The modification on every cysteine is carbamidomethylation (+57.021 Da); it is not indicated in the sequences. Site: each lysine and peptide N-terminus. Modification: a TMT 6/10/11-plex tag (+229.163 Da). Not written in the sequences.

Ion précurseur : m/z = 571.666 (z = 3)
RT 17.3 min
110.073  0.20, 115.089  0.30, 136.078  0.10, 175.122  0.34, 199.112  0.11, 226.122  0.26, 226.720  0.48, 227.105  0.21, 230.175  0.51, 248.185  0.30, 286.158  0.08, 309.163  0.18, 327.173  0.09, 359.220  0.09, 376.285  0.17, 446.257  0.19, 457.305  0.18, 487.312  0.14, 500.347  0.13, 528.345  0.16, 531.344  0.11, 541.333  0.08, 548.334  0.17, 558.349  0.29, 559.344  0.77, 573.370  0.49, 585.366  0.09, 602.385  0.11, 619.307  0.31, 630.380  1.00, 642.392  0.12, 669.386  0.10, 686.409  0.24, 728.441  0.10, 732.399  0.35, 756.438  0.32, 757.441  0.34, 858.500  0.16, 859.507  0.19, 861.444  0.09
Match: ESLAPQTAQAALQR, almost certain, 99%
Calculated monoisotopic mass: 1711.9420 Da
Share of listed intensity explained: 53%
Cleavages seen: 10 of 13
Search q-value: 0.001
Order taken from the database: P5-Q6, A11-Q13
Peak identities:
- b4, 630.380
- b3, 559.344
- intact tag, 230.175
- y1, 175.122
- y7, 757.441
- y5, 558.349
- int PQ, 226.122
- y6, 686.409
- b2, 446.257
- int PQT-H2O, 309.163
- y8, 858.500
- y4, 487.312
- a4, 602.385
- a3, 531.344
- y6-NH3, 669.386
- int PQT, 327.173
- b1, 359.220
- y2-NH3, 286.158
- b3-H2O, 541.333

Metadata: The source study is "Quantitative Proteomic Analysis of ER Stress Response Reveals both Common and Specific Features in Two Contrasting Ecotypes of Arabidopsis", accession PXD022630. Organism of origin: Arabidopsis thaliana. Sample conditions: material: whole seedlings. The peptides result from digestion with trypsin. Mass spectrometer: Q Exactive. Fragmentation method: HCD.